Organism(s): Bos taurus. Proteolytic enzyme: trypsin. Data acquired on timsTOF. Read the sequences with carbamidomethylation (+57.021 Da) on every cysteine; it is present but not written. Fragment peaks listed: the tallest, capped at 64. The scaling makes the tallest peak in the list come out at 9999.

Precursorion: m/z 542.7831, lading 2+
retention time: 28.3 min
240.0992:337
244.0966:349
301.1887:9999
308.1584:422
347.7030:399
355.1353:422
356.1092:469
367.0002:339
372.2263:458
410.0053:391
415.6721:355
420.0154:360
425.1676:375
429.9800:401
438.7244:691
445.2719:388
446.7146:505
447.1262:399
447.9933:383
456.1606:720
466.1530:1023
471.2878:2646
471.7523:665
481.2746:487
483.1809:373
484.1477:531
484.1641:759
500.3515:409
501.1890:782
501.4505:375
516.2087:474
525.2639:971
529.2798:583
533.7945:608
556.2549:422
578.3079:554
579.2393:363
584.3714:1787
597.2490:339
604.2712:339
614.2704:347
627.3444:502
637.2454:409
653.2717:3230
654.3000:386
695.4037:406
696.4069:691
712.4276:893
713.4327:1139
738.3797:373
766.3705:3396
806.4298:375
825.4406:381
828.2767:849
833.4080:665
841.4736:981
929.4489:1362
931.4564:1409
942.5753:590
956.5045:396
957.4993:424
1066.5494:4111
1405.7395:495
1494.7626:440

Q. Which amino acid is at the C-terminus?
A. K = lysine.

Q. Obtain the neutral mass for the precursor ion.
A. 1083.552 Da [(m/z − 1.00728) × 2].

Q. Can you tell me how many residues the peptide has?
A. 10 residues.

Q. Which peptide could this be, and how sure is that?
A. QDEQIGLPGK (very high)

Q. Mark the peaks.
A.
- b2, 244.0966
- y3, 301.1887
- b3-NH3, 356.1092
- y5, 471.2878
- b4-H2O, 483.1809
- b4-NH3, 484.1641
- b4, 501.1890
- y6, 584.3714
- b5-NH3, 597.2490
- b5, 614.2704
- b6-H2O, 653.2717
- y7-NH3, 695.4037
- y7, 712.4276
- b7-H2O, 766.3705
- y8, 841.4736
- y9, 956.5045
- y9 iso1, 957.4993

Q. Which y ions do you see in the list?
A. y3, y5, y6, y7, y8 and y9.

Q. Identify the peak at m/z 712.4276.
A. The ion y7 gives the peak at m/z 712.4276; it corresponds to the last 7 residues (QIGLPGK), charge 1+.